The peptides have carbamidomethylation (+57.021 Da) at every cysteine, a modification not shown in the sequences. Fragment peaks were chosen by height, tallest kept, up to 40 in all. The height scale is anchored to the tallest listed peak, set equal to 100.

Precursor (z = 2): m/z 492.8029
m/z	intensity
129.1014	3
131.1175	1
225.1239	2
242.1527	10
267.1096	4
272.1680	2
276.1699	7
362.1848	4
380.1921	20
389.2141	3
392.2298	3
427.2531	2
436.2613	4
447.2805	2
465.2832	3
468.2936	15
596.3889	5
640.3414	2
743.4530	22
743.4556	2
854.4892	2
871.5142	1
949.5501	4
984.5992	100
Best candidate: IQFKPVPR
Conf.: almost certain, 99%
Monoisotopic mass: 983.5916 Da
Mass error: -0.4 ppm
Explained intensity: 66%
Backbone bonds with an ion: 5 of 7
Order not fixed by the main ion series: P5-V6, P7-R8
Ion assignments: b2-17 225.1239 | b2 242.1527 | y2 272.1680 | b3 389.2141 | y7^2+ 436.2613 | y4 468.2936 | y5 596.3889 | y6 743.4556 | y7-17 854.4892 | y7 871.5142 | p 984.5992

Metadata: Conditions of this sample: organism: Schwanniomyces etchellsii; strain: CECT 11406; material: yeast cells. Protein cleavage by trypsin. Spectrometer: TripleTOF 6600+.